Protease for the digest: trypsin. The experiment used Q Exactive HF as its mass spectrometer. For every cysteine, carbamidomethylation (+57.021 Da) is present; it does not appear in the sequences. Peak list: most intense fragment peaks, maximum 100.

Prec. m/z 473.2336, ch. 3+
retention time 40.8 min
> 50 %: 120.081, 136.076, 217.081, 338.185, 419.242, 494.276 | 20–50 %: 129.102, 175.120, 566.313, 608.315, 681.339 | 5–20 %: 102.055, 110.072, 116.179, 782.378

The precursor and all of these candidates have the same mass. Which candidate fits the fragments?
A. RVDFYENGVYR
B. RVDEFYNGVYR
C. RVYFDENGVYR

(C)
How many b and y ions match? 5 for A, 4 for B and 7 for C.

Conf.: 99%
Peaks accounted for: {"immonium E": 102.055, "immonium F": 120.081, "immonium Y": 136.076, "y1": 175.120, "y2": 338.185, "b3": 419.242, "y4": 494.276, "b4": 566.313, "y5": 608.315, "b5": 681.339}